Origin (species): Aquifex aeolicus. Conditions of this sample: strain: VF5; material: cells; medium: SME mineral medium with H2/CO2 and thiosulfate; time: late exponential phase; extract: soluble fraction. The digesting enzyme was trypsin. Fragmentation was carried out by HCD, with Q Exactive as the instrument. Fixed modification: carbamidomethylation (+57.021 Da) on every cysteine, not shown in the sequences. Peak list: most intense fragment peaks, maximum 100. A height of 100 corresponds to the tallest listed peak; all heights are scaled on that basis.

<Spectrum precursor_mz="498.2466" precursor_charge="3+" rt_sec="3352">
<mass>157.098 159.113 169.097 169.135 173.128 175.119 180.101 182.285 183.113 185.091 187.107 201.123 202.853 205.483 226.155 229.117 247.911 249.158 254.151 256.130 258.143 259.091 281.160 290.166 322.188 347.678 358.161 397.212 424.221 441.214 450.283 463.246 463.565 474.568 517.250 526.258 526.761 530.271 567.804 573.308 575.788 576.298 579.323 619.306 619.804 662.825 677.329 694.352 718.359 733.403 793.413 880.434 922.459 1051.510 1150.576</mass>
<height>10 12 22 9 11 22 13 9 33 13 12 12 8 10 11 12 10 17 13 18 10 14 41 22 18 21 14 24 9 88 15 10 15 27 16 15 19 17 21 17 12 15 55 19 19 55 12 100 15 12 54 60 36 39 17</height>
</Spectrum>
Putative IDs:
  APSSVEEVN[+0.9840]EKFR - high, 99%
Mods: deamidation on N9
Formula: C64H101N17O24
Theoretical neutral mass: 1491.7205 Da
Mass error: -1.7 ppm
Cleavages seen: 12 of 12
Source protein: Glyceraldehyde-3-phosphate dehydrogenase (gap, O67161)
Location: 251-263
Protein's organism: Aquifex aeolicus
Interpreted peaks:
* 175.119 = y1
* 322.188 = y2
* 450.283 = y3
* 579.323 = y4
* 290.166 = y4^2
* 694.352 = y5
* 347.678 = y5^2
* 793.413 = y6
* 397.212 = y6^2
* 922.459 = y7
* 1051.510 = y8
* 526.258 = y8^2
* 1150.576 = y9
* 575.788 = y9^2
* 619.306 = y10^2
* 662.825 = y11^2
* 474.568 = y12^3
* 169.097 = b2
* 256.130 = b3
* 281.160 = y4-H2O^2
* 677.329 = y5-NH3
* 517.250 = y8-H2O^2
* 424.221 = b5-H2O
* 157.098 = internal PS-CO
* 159.113 = internal SV-CO
* 185.091 = internal PS
* 187.107 = internal SV
* 201.123 = internal VE-CO
* 229.117 = internal VE
* 258.143 = internal EK
* 259.091 = internal EE
* 358.161 = internal VEE
* 526.761 = y8^2 iso1
* 619.804 = y10^2 iso1